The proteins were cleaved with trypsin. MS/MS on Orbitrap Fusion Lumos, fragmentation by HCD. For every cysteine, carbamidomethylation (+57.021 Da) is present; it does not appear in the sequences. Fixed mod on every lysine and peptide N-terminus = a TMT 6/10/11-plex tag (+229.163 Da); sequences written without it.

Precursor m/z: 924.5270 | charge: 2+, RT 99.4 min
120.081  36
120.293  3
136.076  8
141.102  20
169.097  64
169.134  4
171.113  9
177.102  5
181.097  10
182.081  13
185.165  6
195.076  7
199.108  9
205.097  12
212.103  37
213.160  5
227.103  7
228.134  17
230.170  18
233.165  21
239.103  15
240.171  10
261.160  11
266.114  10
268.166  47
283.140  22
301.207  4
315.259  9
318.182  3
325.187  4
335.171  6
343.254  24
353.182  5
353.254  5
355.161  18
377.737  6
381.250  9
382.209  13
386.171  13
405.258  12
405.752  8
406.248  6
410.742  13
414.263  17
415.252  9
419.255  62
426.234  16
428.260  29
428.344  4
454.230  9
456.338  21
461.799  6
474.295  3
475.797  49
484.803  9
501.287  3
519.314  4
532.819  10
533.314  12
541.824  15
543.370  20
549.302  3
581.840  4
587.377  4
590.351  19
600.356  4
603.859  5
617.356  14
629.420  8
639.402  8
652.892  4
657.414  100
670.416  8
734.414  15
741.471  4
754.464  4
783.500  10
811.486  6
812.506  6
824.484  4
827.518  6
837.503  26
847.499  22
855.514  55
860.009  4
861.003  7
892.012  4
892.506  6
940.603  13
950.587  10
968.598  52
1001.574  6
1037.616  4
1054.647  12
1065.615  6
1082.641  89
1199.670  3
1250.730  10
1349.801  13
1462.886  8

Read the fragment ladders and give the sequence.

The precursor at m/z 924.5270 with charge 2+ has a neutral mass of 1847.039 Da.

Series: y; read from: C-terminus; start: water plus a proton (19.018):
y1 182.081: +163.063 = Y
y2 239.103: +57.022 = G
y3 386.171: +147.068 = F
What is left from the last y ion to MH+: 1461.88 = a gap (residues unknown)

With a proton (1.007) as the starting point, the b ladder from the N-terminus reads:
b1 343.254: +342.247 = L/I with the terminal +229.16
b2 456.338: +113.084 = L/I
b3 543.370: +87.032 = S
b4 657.414: +114.044 = N
b5 754.464: +97.050 = P
b6 855.514: +101.050 = T
b7 968.598: +113.084 = L/I
b8 1082.641: +114.043 = N
b10 1250.730: +168.089 = a gap that may be A + P (this step gives no order)
b11 1349.801: +99.071 = V
b12 1462.886: +113.085 = L/I
(MH+ - H2O) less the final b ion: 367.15 = a gap (residues unknown)

Partial sequence: LLSNPTLN<gap 168.089>VLFGY. Leu and Ile weigh the same, so both are written L.

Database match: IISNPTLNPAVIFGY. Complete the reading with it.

PA accounts for the 168.089 gap (calc. 168.090).
Peptide mass: 1847.040 Da (calculated).

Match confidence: high, 99%
Labelled peaks: 182.081 [y1], 239.103 [y2], 386.171 [y3], 343.254 [b1], 456.338 [b2], 543.370 [b3], 657.414 [b4], 754.464 [b5], 855.514 [b6], 968.598 [b7], 1082.641 [b8], 1250.730 [b10], 1349.801 [b11], 1462.886 [b12], 639.402 [b4-H2O], 837.503 [b6-H2O], 950.587 [b7-H2O], 1065.615 [b8-NH3], 315.259 [a1], 428.344 [a2], 629.420 [a4], 827.518 [a6], 940.603 [a7], 1054.647 [a8], 268.166 [internal PAV], 283.140 [internal NPA], 318.182 [internal IFG], 325.187 [internal LNP], 381.250 [internal PAVI], 382.209 [internal NPAV], 426.234 [internal NPTL], 120.081 [imm. F], 136.076 [imm. Y], 230.170 [whole tag]